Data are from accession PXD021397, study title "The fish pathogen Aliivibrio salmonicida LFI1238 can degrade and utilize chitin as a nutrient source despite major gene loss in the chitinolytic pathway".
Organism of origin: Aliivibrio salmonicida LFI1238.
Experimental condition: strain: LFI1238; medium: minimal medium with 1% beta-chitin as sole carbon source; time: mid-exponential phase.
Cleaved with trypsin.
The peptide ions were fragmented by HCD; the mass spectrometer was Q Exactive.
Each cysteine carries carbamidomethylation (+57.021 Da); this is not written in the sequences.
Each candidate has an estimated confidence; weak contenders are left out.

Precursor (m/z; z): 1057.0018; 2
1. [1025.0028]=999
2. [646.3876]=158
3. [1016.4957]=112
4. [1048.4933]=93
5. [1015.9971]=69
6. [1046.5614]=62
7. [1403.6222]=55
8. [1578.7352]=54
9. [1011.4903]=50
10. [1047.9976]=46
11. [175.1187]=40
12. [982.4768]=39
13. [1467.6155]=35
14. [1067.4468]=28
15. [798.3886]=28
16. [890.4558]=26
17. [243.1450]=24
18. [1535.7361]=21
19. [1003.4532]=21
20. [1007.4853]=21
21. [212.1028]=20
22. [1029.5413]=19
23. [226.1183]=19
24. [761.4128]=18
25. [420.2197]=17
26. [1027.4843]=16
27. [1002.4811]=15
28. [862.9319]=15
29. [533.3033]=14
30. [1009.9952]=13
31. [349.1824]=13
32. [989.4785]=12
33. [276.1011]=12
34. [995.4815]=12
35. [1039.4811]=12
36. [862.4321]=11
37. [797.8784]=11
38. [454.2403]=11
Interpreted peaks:
175.1187	y1
349.1824	y3
420.2197	y4
533.3033	y5
646.3876	y6
761.4128	y7
890.4558	y8
1046.5614	y9
798.3886	y14++
862.4321	y15++
276.1011	b2
1067.4468	b9
1467.6155	b12
1578.7352	y14-NH3
212.1028	b2-CH4SO
454.2403	b4-CH4SO
1003.4532	b9-CH4SO
1403.6222	b12-CH4SO
1025.0028	parent-CH4SO++
1047.9976	parent-H2O++
1048.4933	parent-NH3++
862.9319	y15++ isotope
Rank 1: M[+15.9949]QNKPSSYDREDLLASSR (prob. 0.99)
Elemental formula: C86H141N27O33S
Bond coverage: 11 of 17
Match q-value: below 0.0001
Protein: 3-hydroxydecanoyl-[acyl-carrier-protein] dehydratase (fabA, B6ELS3)